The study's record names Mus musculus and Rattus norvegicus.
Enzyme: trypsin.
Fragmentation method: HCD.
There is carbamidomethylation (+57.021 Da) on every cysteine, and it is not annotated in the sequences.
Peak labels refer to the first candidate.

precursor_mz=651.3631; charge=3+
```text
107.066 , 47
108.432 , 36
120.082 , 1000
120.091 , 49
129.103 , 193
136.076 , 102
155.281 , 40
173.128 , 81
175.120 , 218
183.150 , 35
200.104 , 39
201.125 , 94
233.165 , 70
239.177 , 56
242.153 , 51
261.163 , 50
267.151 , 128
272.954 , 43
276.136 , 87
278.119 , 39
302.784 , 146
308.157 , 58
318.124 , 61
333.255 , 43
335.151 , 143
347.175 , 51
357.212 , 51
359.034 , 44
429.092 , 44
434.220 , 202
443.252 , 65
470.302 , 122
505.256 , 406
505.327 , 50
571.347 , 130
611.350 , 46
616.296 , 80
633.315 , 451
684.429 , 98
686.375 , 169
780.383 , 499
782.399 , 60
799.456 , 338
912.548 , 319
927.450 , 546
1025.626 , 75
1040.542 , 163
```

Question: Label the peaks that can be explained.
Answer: y1 175.120, y2 335.151, y3 434.220, y4 505.256, y5 633.315, y6 780.383, y7 927.450, y8 1040.542, b3 357.212, b4 470.302, b5 571.347, b6 686.375, b7 799.456, b8 912.548, b9 1025.626, y2-NH3 318.124, y5-NH3 616.296, a2 201.125, internal QA 200.104, internal IF-CO 233.165, internal IF 261.163, internal FQ 276.136, internal FQA 347.175, internal ITDI 443.252, imm. F 120.082

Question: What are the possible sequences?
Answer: DLKITDIIIFFQAVCR
Posterior probability: 99%